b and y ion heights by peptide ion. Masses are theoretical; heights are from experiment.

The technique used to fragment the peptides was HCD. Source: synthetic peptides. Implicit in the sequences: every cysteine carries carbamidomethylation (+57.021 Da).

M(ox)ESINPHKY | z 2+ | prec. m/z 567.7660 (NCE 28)
182.081 18 y1
277.085 74 b2
310.176 64 y2
364.117 28 b3
413.182 4 b7²⁺
429.727 8 y7²⁺
477.229 81 b8²⁺
544.288 87 y4
591.244 31 b5
658.331 33 y5
771.415 31 y6
825.356 34 b7
858.447 100 y7
987.489 17 y8

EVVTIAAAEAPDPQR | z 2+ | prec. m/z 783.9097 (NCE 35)
175.119 9 y1
229.118 24 b2
328.187 7 b3
400.230 100 y3
429.234 7 b4
515.257 1 y4
542.318 1 b5
612.310 13 y5
683.347 20 y6
755.430 1 b8
812.390 12 y7
883.427 19 y8
954.464 24 y9
1025.501 40 y10
1138.585 9 y11
1239.633 11 y12
1338.701 3 y13

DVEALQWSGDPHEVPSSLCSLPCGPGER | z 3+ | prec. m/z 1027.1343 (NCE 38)
175.119 31 y1
215.103 59 b2
344.145 79 b3
386.674 7 y7²⁺
415.182 65 b4
458.236 8 y4
515.257 21 y5
528.266 10 b5
675.288 6 y6
772.341 100 y7
885.425 12 y8
972.457 21 y9
1132.487 19 y10
1332.604 11 y12
1516.688 88 y14
1615.757 19 y15
1744.799 6 y16

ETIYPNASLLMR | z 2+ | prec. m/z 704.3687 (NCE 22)
231.098 7 b2
344.182 16 b3
451.250 26 y8²⁺
507.245 12 b4
532.781 16 y9²⁺
589.324 5 y10²⁺
804.440 5 y7
901.492 100 y8
1064.556 23 y9
1177.640 6 y10

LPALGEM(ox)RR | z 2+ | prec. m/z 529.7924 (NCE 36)
175.119 100 y1
211.144 44 b2
282.181 76 b3
331.220 12 y2
389.205 5 y6²⁺
395.265 5 b4
424.724 6 y7²⁺
473.250 96 y8²⁺
478.255 11 y3
848.441 13 y7
884.466 4 b8

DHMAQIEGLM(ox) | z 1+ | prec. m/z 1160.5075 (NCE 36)
166.053 12 y1
253.093 94 b2
279.137 6 y2
336.159 5 y3
384.134 95 b3
455.171 70 b4
465.201 6 y4
578.285 3 y5
583.229 100 b5
696.313 42 b6
825.356 22 b7
882.377 20 b8
995.461 11 b9
1045.480 3 y9

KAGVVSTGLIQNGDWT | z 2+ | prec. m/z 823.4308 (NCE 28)
120.066 4 y1
200.139 7 b2
257.161 4 b3
306.145 98 y2
356.229 40 b4
407.245 3 b9²⁺
421.172 4 y3
455.298 80 b5
463.787 4 b10²⁺
478.193 4 y4
527.816 4 b11²⁺
542.330 23 b6
584.838 6 b12²⁺
592.236 15 y5
613.349 10 b13²⁺
643.377 22 b7
670.862 25 b14²⁺
700.399 14 b8
720.295 32 y6
763.902 35 b15²⁺
813.483 77 b9
833.379 10 y7
926.567 100 b10
946.463 1 y8
1003.484 2 y9
1054.625 51 b11
1104.532 2 y10
1168.668 19 b12
1191.564 6 y11
1225.690 9 b13
1290.632 2 y12
1340.717 99 b14

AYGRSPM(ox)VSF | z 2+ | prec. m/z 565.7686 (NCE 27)
166.086 51 y1
235.108 26 b2
253.118 100 y2
292.129 2 b3
316.661 1 b6²⁺
352.187 7 y3
390.179 62 b7²⁺
439.713 47 b8²⁺
448.230 10 b4
483.229 67 b9²⁺
499.222 2 y4
530.250 4 y9²⁺
535.262 13 b5
596.275 5 y5
632.315 2 b6
683.307 4 y6
779.350 66 b7
839.408 2 y7
878.419 97 b8
896.429 57 y8
965.451 27 b9
1059.493 3 y9

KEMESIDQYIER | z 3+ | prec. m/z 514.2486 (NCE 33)
175.119 50 y1
209.126 3 y3²⁺
258.145 7 b2
290.658 4 y4²⁺
304.162 51 y2
354.687 1 y5²⁺
389.185 9 b3
417.246 100 y3
518.228 13 b4
562.750 1 b9²⁺
580.309 96 y4
605.260 51 b5
708.367 32 y5
718.344 19 b6
823.394 36 y6
833.371 18 b7
961.430 9 b8
1124.493 1 b9

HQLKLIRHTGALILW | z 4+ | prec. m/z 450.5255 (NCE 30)
205.097 38 y1
266.125 9 b2
318.181 6 y2
379.209 2 b3
395.572 3 b10³⁺
419.251 15 b11³⁺
456.946 8 b12³⁺
494.640 1 b13³⁺
507.304 1 b4
513.820 2 b8²⁺
564.343 2 b9²⁺
592.854 3 b10²⁺
615.386 2 y5
628.373 57 b11²⁺
684.915 100 b12²⁺
741.457 27 b13²⁺

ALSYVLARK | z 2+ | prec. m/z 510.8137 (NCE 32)
147.113 4 y1
185.128 47 b2
272.160 19 b3
293.705 5 y5²⁺
303.214 4 y2
374.251 18 y3
375.237 11 y6²⁺
418.753 44 y7²⁺
435.224 2 b4
437.761 1 b8²⁺
475.295 14 y8²⁺
487.335 53 y4
534.292 3 b5
586.404 56 y5
647.376 1 b6
749.467 32 y6
836.499 100 y7
874.515 2 b8
949.583 2 y8

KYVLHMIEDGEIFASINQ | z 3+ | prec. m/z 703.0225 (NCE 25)
147.076 100 y1
261.119 61 y2
461.235 5 y4
565.289 8 b9²⁺
593.800 4 b10²⁺
658.321 27 b11²⁺
679.341 5 y6
714.863 50 b12²⁺
788.397 49 b13²⁺
823.916 46 b14²⁺
858.917 56 y15²⁺
867.432 51 b15²⁺
923.974 28 b16²⁺
980.995 53 b17²⁺
1315.635 5 b11